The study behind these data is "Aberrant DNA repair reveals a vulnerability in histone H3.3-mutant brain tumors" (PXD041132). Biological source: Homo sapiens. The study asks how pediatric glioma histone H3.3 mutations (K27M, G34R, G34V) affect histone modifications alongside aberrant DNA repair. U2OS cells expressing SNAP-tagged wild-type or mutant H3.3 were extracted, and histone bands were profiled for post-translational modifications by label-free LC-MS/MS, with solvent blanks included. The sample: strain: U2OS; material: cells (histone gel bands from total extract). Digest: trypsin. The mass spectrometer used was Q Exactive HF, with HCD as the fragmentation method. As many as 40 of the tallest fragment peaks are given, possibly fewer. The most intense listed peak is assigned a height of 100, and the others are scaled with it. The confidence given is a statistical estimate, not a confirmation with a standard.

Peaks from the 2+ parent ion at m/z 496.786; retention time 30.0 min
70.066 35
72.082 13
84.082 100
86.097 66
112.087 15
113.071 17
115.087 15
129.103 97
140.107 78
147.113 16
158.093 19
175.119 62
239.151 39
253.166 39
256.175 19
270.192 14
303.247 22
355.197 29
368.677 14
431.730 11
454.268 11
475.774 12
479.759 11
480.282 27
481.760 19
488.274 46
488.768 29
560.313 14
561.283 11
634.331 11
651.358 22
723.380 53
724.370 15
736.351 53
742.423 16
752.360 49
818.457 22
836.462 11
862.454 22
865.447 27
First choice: IRYNSK[Propionyl]R
Confidence: 0.90
Modified residues: propionylation on K6
Chemical formula: C43H73N15O12
Share of listed intensity explained: 33%
Backbone bonds with an ion: 4 of 6
Ion assignments: L/I immonium = 86.097 | y1 = 175.119 | y5 = 723.380 | precursor-NH3^2+ = 488.274 | b2-NH3 = 253.166 | y6-NH3 = 862.454 | b6 = 818.457 | y1-NH3 = 158.093 | R-NH3 immonium = 112.087 | b2 = 270.192 | y4 = 560.313 | y6-NH3^2+ = 431.730 | b5 = 634.331